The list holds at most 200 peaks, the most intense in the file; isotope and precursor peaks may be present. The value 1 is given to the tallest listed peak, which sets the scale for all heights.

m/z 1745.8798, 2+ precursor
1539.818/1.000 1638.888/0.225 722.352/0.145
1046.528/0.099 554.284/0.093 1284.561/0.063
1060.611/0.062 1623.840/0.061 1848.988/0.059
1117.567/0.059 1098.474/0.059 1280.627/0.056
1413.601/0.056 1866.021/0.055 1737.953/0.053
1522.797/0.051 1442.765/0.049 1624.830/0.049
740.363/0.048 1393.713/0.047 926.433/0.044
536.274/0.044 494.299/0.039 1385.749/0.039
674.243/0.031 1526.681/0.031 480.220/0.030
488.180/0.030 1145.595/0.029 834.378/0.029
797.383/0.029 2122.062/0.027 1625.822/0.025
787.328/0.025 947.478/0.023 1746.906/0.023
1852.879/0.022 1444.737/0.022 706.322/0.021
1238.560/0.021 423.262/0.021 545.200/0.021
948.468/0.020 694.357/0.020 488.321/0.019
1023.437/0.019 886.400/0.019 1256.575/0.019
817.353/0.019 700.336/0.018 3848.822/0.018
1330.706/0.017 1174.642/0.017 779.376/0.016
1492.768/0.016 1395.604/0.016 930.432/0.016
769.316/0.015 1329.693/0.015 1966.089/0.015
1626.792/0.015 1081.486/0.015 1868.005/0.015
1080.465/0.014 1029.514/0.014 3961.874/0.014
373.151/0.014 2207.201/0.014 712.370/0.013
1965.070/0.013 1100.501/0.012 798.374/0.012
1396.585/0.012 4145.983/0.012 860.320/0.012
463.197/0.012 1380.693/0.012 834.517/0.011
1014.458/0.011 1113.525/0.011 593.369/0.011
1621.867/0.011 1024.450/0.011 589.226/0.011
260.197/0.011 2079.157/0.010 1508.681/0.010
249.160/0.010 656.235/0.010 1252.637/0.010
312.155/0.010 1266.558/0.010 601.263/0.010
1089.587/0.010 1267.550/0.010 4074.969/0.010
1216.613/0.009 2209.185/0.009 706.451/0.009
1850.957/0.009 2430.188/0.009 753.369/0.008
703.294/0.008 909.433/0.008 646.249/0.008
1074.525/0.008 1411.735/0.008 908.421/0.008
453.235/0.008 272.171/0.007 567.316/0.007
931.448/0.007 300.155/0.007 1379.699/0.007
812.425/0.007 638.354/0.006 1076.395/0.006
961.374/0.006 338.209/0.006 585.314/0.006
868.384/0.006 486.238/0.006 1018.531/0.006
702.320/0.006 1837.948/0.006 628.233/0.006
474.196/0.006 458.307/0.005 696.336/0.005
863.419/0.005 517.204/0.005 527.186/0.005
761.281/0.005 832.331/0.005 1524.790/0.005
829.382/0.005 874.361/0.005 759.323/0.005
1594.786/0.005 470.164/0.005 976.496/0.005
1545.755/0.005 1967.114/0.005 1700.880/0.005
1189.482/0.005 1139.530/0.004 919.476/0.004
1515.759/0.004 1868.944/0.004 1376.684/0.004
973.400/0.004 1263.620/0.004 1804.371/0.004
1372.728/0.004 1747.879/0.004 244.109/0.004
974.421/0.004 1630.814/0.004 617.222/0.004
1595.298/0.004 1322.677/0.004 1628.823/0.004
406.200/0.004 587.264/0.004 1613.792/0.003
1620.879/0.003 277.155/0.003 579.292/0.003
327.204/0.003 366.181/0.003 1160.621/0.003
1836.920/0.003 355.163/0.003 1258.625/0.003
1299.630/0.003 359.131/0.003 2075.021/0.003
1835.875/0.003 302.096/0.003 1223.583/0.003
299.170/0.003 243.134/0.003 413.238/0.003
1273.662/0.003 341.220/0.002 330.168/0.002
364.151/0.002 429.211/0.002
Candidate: (-17.03)-QILDTWGEDGWELVQVVPGPNNPEQLVAYLK
Match confidence: 0.99
Calculated mass: 3489.7456 Da | Explained intensity: 64% | Backbone bonds with an ion: 24 of 30 | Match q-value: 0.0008 | Protein: DUF4177 domain-containing protein (SRIMR7_17830, A0ABY3Z1M3) | Protein positions: 18-48 | Taxon: Streptomyces rimosus | Neutral mass: 3489.745 Da
Fragment ions: y14 (1539.82), y15 (1638.89), b6-H2O (722.35), b5 (554.28), b11 (1284.56), y9 (1060.61), y17-NH3 (1848.99), b10 (1098.47), b12 (1413.60), y17 (1866.02), y16 (1737.95), y14-NH3 (1522.80), y13 (1442.77), b6 (740.36), b8 (926.43), b5-H2O (536.27), y4 (494.30), y12 (1385.75), b13 (1526.68), internal PGPNN (480.22), internal WGED (488.18), b7 (797.38), b16 (1852.88), y3 (423.26), b9-H2O (1023.44), y10 (1174.64), b7-H2O (779.38), b12-H2O (1395.60), y18 13C (1966.09), b10-H2O (1080.47), internal WGE (373.15), y20 (2207.20), a6 (712.37), y18 (1965.07), b12-NH3 (1396.59), y7 (834.52), y5 (593.37), y15-NH3 (1621.87), y2 (260.20), b13-H2O (1508.68), internal YL-CO (249.16), internal LDT-H2O (312.16), b11-H2O (1266.56), y6 (706.45), b8-H2O (908.42), b4 (453.24), internal PEQLV (567.32), internal PEQLVA (638.35), b3 (338.21), internal GWEL (486.24), internal TWGE (474.20), internal WG (244.11), y15-H2O (1620.88), internal YL (277.16), internal VQV (327.20), internal PGPN (366.18), internal PEQ (355.16), b16-NH3 (1835.88), internal GED (302.10), internal EL (243.13), internal LVQ (341.22), internal LDT (330.17), internal WEL (429.21)

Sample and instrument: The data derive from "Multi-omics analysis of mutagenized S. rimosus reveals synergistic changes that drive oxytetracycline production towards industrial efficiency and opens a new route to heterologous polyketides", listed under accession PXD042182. The sample is from Streptomyces rimosus subsp. rimosus. Conditions of this sample: material: cells. For digestion, trypsin was used. The experiment used Q Exactive HF as its mass spectrometer. The peak lists were processed by MaxQuant, which moves fragments of known charge to their 1+ m/z.